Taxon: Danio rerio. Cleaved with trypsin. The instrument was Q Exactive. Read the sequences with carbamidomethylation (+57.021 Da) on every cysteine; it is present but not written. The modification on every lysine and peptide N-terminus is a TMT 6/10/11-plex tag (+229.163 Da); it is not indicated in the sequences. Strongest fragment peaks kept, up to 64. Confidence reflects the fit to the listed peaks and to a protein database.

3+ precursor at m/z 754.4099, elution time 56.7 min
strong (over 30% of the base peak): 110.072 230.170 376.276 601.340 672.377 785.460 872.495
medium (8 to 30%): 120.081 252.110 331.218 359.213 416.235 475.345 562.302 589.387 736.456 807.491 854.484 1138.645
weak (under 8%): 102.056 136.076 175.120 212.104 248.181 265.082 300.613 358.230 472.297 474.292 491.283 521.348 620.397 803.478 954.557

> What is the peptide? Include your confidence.
- EIEAISHNPSFAFNVK (0.99)

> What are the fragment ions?
imm. H: 110.072
b4: 672.377
tag ion: 230.170
y1: 376.276
b6: 872.495
b3: 601.340
b5: 785.460
y3: 589.387
b6-H2O: 854.484
b1: 359.213
y2: 475.345
y4: 736.456
y5: 807.491
HN internal: 252.110
imm. F: 120.081
a1: 331.218
y8: 1138.645
b8++: 562.302
b2: 472.297
imm. E: 102.056
y6: 954.557
NP internal: 212.104

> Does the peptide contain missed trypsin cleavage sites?
None present.

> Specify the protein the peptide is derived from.
Uncharacterized protein col6a3 isoform X1 (col6a3, A0AC58GGD6), residues 785 to 800.

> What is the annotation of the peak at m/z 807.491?
That peak, m/z 807.491, is y5: the last 5 residues (AFNVK), charge 1+.